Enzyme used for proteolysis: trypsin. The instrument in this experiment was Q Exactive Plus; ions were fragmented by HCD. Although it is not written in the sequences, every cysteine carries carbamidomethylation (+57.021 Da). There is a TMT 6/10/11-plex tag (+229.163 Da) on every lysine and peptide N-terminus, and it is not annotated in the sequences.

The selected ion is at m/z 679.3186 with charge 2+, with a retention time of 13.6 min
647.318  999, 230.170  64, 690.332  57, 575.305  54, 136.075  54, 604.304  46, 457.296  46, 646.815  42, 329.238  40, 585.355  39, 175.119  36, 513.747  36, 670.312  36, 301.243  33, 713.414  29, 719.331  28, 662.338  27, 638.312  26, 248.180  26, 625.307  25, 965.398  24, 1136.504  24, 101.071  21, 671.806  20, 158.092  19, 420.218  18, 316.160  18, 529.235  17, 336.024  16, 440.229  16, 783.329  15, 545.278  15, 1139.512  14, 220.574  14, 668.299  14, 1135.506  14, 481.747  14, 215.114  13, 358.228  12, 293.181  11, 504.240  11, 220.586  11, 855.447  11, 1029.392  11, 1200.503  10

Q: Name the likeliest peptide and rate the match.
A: {"VMDDM[+15.9949]TSTGR": "99%"}

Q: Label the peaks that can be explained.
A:
158.092 → y1-NH3
175.119 → y1
215.114 → y2-NH3
230.170 → whole tag
301.243 → a1
316.160 → y3-NH3
329.238 → b1
420.218 → y4
504.240 → y5-NH3
575.305 → b3
604.304 → y6-CH4SO
647.318 → prec-CH4SO^2
662.338 → a4
668.299 → y6
670.312 → prec-H2O^2
690.332 → b4
719.331 → y7-CH4SO
783.329 → y7
965.398 → y9-CH4SO
1029.392 → y9

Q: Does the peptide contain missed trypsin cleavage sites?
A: None were missed.

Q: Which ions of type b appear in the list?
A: b1, b3 and b4.